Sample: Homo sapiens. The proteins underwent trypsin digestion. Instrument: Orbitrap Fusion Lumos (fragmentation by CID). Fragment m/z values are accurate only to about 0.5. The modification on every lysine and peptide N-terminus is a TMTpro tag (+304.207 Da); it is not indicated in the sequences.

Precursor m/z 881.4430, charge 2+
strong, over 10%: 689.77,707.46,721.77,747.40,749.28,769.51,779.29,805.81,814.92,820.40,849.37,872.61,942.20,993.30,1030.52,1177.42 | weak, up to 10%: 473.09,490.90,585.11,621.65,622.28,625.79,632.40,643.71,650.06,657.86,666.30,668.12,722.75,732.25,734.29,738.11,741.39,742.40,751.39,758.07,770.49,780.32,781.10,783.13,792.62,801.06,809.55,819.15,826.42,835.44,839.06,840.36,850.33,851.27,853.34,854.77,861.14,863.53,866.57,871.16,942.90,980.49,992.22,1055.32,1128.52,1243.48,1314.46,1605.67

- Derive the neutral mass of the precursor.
  Taking the proton mass 1.00728 off the m/z and then multiplying by 2 gives 1760.871 Da.

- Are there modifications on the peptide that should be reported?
  Yes. What should be reported: oxidation on M8.

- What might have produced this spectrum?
  SVSELPIM[Oxidation]HQDW
Confidence: 0.99

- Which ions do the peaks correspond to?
  - b2-H2O, 473.09
- y4, 585.11
- b4, 707.46
- b10++, 721.77
- y5, 732.25
- b11++, 779.29
- b5, 820.40
- p-H2O++, 872.61
- y7, 942.20
- b7, 1030.52
- y8, 1055.32
- b8, 1177.42
- b9, 1314.46

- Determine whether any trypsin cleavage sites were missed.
  None.